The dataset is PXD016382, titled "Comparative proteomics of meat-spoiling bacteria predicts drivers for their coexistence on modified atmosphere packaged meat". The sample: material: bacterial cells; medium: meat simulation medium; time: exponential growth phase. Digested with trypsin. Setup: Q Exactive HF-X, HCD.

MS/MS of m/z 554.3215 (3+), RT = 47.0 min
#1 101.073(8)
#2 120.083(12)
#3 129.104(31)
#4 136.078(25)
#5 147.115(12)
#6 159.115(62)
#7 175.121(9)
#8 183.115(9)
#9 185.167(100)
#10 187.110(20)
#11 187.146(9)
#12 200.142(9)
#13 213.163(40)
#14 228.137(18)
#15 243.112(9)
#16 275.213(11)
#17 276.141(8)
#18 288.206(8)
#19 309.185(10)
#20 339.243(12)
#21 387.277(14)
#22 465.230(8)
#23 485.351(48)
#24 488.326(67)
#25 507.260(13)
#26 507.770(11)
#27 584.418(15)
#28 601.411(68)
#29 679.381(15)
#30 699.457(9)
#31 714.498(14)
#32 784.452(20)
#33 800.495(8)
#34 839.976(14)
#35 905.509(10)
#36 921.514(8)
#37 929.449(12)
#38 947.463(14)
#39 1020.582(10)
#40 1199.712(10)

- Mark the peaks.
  {"159.115": "a2", "175.121": "y1", "187.110": "b2", "288.206": "y2", "387.277": "y3", "465.230": "b9-H2O++", "488.326": "y4", "601.411": "y5", "714.498": "y6", "929.449": "b9-H2O", "947.463": "b9", "1199.712": "y11"}

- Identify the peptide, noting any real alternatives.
  - SVM(+15.99)KPTEGTILTVIR (99%)

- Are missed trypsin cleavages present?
  No.